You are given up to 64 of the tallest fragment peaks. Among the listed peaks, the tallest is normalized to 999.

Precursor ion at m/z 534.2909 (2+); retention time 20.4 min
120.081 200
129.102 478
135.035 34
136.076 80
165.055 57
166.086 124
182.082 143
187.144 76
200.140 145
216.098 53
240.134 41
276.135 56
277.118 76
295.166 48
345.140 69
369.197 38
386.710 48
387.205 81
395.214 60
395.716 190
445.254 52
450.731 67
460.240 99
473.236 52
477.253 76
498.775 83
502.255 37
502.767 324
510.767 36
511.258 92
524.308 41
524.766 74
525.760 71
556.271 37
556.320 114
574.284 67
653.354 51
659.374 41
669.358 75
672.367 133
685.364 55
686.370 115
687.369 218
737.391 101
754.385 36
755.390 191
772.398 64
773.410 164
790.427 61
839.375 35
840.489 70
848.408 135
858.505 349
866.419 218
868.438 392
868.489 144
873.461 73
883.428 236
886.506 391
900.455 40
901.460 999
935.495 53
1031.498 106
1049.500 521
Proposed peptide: AKSQEKTIY (confidence 0.99)
Modifications: none | Calculated mass: 1066.5659 Da | Bonds covered: 7 of 8 | Order taken from the database: S3-Q4
Assignments:
136.076,immonium Y
182.082,y1
200.140,b2
295.166,y2
345.140,int. SQE
387.205,b7++
473.236,int. KSQE
498.775,y8++
524.308,y4
653.354,y5
672.367,b6
755.390,b7-H2O
773.410,b7
858.505,a8
868.438,y7
868.489,b8-H2O
886.506,b8
Likely co-fragmented peptide: VKRGDESQF (2+, m/z 533.27): y1 166.086, b5 556.320, b6 685.364, b7 772.398, b8 900.455

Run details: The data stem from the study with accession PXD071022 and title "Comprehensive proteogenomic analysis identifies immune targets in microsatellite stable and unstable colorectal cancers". Taxon: Homo sapiens. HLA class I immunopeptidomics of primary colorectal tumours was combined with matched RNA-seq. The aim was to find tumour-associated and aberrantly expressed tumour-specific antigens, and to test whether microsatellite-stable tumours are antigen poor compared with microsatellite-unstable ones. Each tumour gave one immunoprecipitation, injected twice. Conditions of this sample: material: primary tumor tissue (colon); clinical group: colorectal adenocarcinoma; extract: HLA class I peptides (W6/32 immunoprecipitation). The samples were not digested with a protease. Spectrometer: Orbitrap Ascend.